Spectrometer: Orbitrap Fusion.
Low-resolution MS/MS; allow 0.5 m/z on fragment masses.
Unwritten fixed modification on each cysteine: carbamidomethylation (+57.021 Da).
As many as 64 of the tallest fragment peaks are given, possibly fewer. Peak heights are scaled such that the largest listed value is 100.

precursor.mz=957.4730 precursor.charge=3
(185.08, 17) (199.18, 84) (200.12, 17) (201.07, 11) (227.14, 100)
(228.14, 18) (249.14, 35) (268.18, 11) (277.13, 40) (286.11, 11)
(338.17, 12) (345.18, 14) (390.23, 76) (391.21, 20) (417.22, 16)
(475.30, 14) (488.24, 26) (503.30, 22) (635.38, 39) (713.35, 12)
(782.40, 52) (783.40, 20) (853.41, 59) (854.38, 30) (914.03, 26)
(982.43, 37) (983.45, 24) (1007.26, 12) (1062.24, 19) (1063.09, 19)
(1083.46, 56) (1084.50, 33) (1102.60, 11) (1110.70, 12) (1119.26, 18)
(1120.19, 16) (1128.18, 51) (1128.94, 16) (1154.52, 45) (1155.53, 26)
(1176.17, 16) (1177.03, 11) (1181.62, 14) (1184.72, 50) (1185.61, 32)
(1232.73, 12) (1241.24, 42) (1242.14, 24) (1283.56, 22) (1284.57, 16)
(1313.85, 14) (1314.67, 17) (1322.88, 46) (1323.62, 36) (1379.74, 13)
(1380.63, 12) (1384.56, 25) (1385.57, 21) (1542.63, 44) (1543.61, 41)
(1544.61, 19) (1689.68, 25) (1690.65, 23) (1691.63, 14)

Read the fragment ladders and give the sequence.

Precursor m/z = 957.4730, charge = 3+, neutral mass = 2869.397 Da.

y ladder, starting at 19.018 for water plus a proton, read from the C-terminus:
y(n) 185.08: +166.06 = a stretch of undetermined residues
y(n) 286.11: +101.03 = T
y(n) 417.22: +131.11 = M
y(n) 488.24: +71.02 = A
y(n) 635.38: +147.14 = F
y(n) 782.40: +147.02 = F
y(n) 853.41: +71.01 = A
y(n) 982.43: +129.02 = E
y(n) 1083.46: +101.03 = T
y(n) 1154.52: +71.06 = A
y(n) 1283.56: +129.04 = E
y(n) 1384.56: +101.00 = T
y(n) 1542.63: +158.07 = a gap that fits A + S, or G + T (order open)
y(n) 1689.68: +147.05 = F
Remainder from the last y ion to MH+: 1180.72 = a stretch of undetermined residues

b ions in order from the N-terminus, measured from a proton (1.007):
b2 227.14: +226.13 = a gap that fits E + P, or L/I + L/I (order open)
b3 390.23: +163.09 = Y
b4 503.30: +113.07 = L/I
b(n) 1181.62: +678.32 = a stretch of undetermined residues

These singly charged ions give only part of the sequence: (226.13 Da)YL(678.32 Da)F(158.07 Da)TEATEAFFAMT(166.06 Da). Leu and Ile weigh the same, so both are written L.

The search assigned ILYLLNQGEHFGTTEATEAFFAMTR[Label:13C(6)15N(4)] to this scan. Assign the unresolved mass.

226.13 = IL (calculated 226.168)
678.32 = LNQGEH (calculated 678.309)
158.07 = GT (calculated 158.069)
166.06 = R[Label:13C(6)15N(4)] (calculated 166.109)
Calculated mass 2869.398 Da; observed 2869.397 Da.

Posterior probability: 99%
Peak assignments: 185.08 = y1, 286.11 = y2, 417.22 = y3, 488.24 = y4, 635.38 = y5, 782.40 = y6, 853.41 = y7, 982.43 = y8, 1083.46 = y9, 1154.52 = y10, 1283.56 = y11, 1384.56 = y12, 1542.63 = y14, 1689.68 = y15, 914.03 = y16++, 1007.26 = y18++, 1128.18 = y20++, 1184.72 = y21++, 1241.24 = y22++, 1322.88 = y23++, 227.14 = b2, 390.23 = b3, 503.30 = b4, 1181.62 = b10, 268.18 = y2-H2O, 713.35 = b6-NH3, 199.18 = a2, 475.30 = a4, 391.21 = b3 isotope, 783.40 = y6 isotope, 854.38 = y7 isotope, 983.45 = y8 isotope, 1084.50 = y9 isotope, 1155.53 = y10 isotope, 1284.57 = y11 isotope, 1385.57 = y12 isotope, 1543.61 = y14 isotope, 1690.65 = y15 isotope